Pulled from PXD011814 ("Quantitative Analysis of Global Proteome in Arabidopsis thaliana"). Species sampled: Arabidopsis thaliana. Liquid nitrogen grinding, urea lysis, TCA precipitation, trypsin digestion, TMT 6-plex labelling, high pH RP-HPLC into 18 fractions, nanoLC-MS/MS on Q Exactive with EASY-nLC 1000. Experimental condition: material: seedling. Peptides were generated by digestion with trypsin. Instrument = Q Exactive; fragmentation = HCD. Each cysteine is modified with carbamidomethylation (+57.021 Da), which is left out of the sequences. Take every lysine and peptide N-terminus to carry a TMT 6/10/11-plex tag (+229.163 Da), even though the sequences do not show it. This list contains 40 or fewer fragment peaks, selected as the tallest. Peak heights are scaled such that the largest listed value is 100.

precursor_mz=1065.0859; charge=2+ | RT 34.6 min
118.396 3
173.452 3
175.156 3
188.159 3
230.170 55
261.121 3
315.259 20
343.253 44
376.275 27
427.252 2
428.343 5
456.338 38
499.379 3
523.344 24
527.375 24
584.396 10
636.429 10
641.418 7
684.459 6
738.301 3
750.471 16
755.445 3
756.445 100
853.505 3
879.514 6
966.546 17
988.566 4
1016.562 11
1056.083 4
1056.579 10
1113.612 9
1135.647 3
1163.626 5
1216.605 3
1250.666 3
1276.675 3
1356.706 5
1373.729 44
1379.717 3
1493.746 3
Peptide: LLAGGDPYFSENLFK - 99%
Elemental formula: C95[13C]8H155N19[15N]2O27 | Calculated monoisotopic mass: 2128.1610 Da | Mass error: -1.8 ppm | Share of listed intensity explained: 94% | Backbone bonds with an ion: 14 of 14
Marked peaks: 376.275 y1 | 523.344 y2 | 636.429 y3 | 750.471 y4 | 879.514 y5 | 966.546 y6 | 1113.612 y7 | 1276.675 y8 | 1373.729 y9 | 343.253 b1 | 456.338 b2 | 527.375 b3 | 584.396 b4 | 641.418 b5 | 756.445 b6 | 853.505 b7 | 1016.562 b8 | 1163.626 b9 | 1250.666 b10 | 1493.746 b12 | 1356.706 y9-NH3 | 315.259 a1 | 428.343 a2 | 499.379 a3 | 988.566 a8 | 1056.083 parent-H2O++ | 1056.579 parent-NH3++ | 261.121 internal-PY | 230.170 cleaved tag